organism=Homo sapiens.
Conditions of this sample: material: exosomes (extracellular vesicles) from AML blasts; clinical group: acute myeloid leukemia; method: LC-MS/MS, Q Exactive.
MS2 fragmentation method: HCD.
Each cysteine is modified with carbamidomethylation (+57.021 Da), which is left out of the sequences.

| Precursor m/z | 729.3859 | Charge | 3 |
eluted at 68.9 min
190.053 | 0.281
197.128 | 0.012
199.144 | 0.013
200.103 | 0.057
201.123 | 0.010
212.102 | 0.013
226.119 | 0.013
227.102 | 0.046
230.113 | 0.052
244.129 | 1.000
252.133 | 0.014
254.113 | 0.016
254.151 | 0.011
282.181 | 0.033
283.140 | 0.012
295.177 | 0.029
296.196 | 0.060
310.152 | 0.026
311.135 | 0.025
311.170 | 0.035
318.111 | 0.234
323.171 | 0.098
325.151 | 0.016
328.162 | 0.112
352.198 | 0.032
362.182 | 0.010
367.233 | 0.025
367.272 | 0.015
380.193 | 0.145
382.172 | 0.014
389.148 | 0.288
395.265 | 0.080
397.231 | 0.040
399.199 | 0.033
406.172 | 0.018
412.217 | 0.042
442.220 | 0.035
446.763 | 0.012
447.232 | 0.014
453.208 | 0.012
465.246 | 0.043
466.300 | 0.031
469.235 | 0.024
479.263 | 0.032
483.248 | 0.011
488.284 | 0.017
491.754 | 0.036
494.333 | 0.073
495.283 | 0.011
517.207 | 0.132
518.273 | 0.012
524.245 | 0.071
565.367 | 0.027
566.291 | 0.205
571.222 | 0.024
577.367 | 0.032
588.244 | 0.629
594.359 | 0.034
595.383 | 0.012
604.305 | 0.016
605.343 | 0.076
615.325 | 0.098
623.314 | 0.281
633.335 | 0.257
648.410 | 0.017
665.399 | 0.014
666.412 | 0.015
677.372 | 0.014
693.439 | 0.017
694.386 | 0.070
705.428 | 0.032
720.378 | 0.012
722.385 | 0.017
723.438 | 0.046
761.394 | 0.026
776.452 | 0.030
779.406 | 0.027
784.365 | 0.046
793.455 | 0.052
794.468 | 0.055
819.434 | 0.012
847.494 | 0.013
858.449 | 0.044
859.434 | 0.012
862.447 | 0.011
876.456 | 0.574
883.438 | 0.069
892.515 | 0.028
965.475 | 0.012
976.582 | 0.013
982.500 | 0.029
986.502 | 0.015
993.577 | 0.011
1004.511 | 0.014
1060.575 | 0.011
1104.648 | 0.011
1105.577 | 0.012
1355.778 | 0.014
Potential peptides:
1. [Acetyl]-M[Oxidation]QAQAPVVVVTQPGVGPGPAPQ	99%
Theoretical neutral mass: 2185.1201 Da
Bond coverage: 17 of 21
Protein's organism: Homo sapiens
Stretches of unproven order: P6-V7, V10-T11, P19-A20, P21-Q22
Explained peaks:
y2	244.13
b5	588.24
y10	876.46
b3	389.15
y7	623.31
b1	190.05
b2	318.11
y6	566.29
b4	517.21
int QAQ	328.16
int PGPA	323.17
int PVVV	395.27
int PVVVV	494.33
b5-CH4SO	524.25
b8	883.44
int PVV	296.20
int QA	200.10
int TQ	230.11
y2-NH3	227.10
b7	784.37
int PGVGPG	465.25
y4	412.22
int PGVG	311.17
int QAQA	399.20
b9	982.50
y9	779.41
int APVV	367.23
b5-NH3	571.22
y5	469.24
y8	722.39
b3-CH4SO	325.15
b2-CH4SO	254.11
int PGP	252.13
y11	1004.51
int GPG	212.10
y2-H2O	226.12
int VV	199.14
b8-CH4SO	819.43
b4-CH4SO	453.21
int PVVVVT	595.38
b9-NH3	965.48
int PV	197.13
int QPG	283.14
y10-NH3	859.43
int PGV	254.15
int VT	201.12